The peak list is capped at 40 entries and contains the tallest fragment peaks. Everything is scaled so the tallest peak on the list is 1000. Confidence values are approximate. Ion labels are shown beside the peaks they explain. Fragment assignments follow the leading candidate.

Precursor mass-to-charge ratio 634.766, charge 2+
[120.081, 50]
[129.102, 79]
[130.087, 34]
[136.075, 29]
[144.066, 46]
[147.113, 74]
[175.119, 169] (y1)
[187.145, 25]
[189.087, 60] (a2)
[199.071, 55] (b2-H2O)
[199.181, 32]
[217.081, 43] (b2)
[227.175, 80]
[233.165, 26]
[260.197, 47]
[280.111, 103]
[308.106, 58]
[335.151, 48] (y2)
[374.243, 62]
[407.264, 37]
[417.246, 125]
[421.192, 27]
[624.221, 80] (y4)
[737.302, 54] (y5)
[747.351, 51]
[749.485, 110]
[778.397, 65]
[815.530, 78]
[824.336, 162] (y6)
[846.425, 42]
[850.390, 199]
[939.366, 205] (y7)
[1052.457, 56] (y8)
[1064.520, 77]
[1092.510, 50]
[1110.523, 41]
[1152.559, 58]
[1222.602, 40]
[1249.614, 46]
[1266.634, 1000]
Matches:
* DTLDSLC[Carbamidomethyl]EC[Carbamidomethyl]R	almost certain, 99%
Modifications: carbamidomethylation on C7 and carbamidomethylation on C9 | Molecular formula: C48H81N15O21S2 | Calculated monoisotopic mass: 1267.5173 Da | Matched intensity: 25% | Bond coverage: 7 of 9 | Protein: peptide chain release factor N(5)-glutamine methyltransferase (LOC409833, A0A7M7R769) | Species: Apis mellifera | Neutral mass: 1267.517 Da | Residues the ladder does not order: D1-T2, C7-E8

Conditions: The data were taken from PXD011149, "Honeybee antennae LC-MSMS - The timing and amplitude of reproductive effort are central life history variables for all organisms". Organism of origin: Apis mellifera. Nurse bee antennae homogenized in liquid nitrogen, urea/thiourea/CHAPS lysis, trypsin digestion, high pH reversed-phase fractionation into 7 fractions; nano-LC-MS/MS on Q Exactive HF with EASY-nLC 1200; label-free quantification in PEAKS. Protease: trypsin.